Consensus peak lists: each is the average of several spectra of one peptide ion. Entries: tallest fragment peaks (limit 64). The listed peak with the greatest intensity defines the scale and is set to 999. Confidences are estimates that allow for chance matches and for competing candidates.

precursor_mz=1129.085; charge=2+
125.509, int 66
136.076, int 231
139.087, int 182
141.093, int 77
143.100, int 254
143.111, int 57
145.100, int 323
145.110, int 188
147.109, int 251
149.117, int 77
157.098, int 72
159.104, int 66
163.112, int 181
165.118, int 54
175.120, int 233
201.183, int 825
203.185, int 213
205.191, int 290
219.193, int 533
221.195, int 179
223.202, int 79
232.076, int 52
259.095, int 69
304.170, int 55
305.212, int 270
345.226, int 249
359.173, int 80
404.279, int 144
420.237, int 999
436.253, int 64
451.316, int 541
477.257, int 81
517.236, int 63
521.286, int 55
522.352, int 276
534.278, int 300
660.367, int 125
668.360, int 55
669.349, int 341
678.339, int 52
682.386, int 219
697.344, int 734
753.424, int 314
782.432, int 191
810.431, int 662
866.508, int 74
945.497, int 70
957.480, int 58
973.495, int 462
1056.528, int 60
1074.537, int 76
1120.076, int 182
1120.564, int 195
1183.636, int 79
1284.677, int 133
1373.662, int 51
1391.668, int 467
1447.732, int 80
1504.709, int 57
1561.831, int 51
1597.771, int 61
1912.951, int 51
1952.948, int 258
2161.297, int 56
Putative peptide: [iTRAQ8plex]-DGGYLYTTTDIAC[Carbamidomethyl]AK[iTRAQ8plex]
Conf.: 0.99
Modified residues: an iTRAQ 8-plex tag on the N-terminus, carbamidomethylation on C13 and an iTRAQ 8-plex tag on K15
Formula: C85[13C]14H157N23[15N]2O32S
Intensity explained: 56%
Taxon: Escherichia coli
Peaks accounted for: Imm-Y 136.08 | AC[Carbamidomethyl] internal 232.08 | tag ion 305.21 | b1 420.24 | y1 451.32 | b2 477.26 | y2 522.35 | b3 534.28 | a4 669.35 | y3 682.39 | b4 697.34 | y4 753.42 | a5 782.43 | b5 810.43 | y5 866.51 | a6 945.50 | b6 973.50 | b7-H2O 1056.53 | b7 1074.54 | precursor-H2O^2 1120.08 | precursor-NH3^2 1120.56 | y8 1183.64 | y9 1284.68 | b10-H2O 1373.66 | b10 1391.67 | y10 1447.73 | b11 1504.71

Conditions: Species sampled: Escherichia coli. Fragmentation: HCD.